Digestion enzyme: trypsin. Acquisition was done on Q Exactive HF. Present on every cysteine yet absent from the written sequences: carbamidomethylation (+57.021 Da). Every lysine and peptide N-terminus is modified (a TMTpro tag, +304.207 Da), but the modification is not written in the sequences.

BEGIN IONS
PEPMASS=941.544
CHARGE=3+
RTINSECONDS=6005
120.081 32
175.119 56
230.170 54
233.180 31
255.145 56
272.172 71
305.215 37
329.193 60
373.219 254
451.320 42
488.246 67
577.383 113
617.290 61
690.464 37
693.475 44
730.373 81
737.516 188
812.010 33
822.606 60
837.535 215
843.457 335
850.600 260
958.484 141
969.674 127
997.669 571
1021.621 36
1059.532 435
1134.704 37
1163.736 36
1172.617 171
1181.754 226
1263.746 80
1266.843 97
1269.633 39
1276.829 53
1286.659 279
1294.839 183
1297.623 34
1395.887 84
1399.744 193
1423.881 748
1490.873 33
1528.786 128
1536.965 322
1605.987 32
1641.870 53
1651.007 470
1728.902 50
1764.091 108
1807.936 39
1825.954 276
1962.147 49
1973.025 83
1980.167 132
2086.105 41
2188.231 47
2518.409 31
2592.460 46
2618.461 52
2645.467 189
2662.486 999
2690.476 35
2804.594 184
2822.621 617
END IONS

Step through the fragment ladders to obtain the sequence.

Charge 3+ and m/z 941.544 put the neutral mass of the precursor at 2821.610 Da.

Beginning at water plus a proton (19.018), read the y ions from the C-terminus:
y1 175.119: +156.101 = R
y2 272.172: +97.053 = P
y3 373.219: +101.047 = T
y4 488.246: +115.027 = D
y5 617.290: +129.044 = E
y6 730.373: +113.083 = L/I
y7 843.457: +113.084 = L/I
y8 958.484: +115.027 = D
y9 1059.532: +101.048 = T
y10 1172.617: +113.085 = L/I
y11 1286.659: +114.042 = N
y12 1399.744: +113.085 = L/I
y13 1528.786: +129.042 = E
y14 1641.870: +113.084 = L/I
y15 1728.902: +87.032 = S
y16 1825.954: +97.052 = P
y17 1973.025: +147.071 = F
y18 2086.105: +113.080 = L/I
Remainder from the last y ion to MH+: 736.51 = K(+304.21) with the terminal +304.21

From a start of one proton (1.007), the b ions read from the N-terminal end:
b1 737.516: +736.509 = K(+304.21) with the terminal +304.21
b2 850.600: +113.084 = L/I
b3 997.669: +147.069 = F
b5 1181.754: +184.085 = a gap, perhaps P + S
b6 1294.839: +113.085 = L/I
b7 1423.881: +129.042 = E
b8 1536.965: +113.084 = L/I
b9 1651.007: +114.042 = N
b10 1764.091: +113.084 = L/I
b12 1980.167: +216.076 = a gap, perhaps D + T, or E + S

Peptide: KIFPSLELNITDLLEDTPR | calculated mass: 2821.609 Da. Telling L from I takes more than these masses.

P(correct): 0.99
Fragment assignments: [(120.081, "imm(F)"), (175.119, "y1"), (255.145, "y2-NH3"), (272.172, "y2"), (305.215, "whole tag"), (373.219, "y3"), (488.246, "y4"), (617.290, "y5"), (730.373, "y6"), (737.516, "b1"), (822.606, "a2"), (843.457, "y7"), (850.600, "b2"), (958.484, "y8"), (969.674, "a3"), (997.669, "b3"), (1059.532, "y9"), (1163.736, "b5-H2O"), (1172.617, "y10"), (1181.754, "b5"), (1266.843, "a6"), (1269.633, "y11-NH3"), (1276.829, "b6-H2O"), (1286.659, "y11"), (1294.839, "b6"), (1395.887, "a7"), (1399.744, "y12"), (1423.881, "b7"), (1528.786, "y13"), (1536.965, "b8"), (1641.870, "y14"), (1651.007, "b9"), (1728.902, "y15"), (1764.091, "b10"), (1807.936, "y16-H2O"), (1825.954, "y16"), (1962.147, "b12-H2O"), (1973.025, "y17"), (1980.167, "b12"), (2086.105, "y18"), (2822.621, "p")]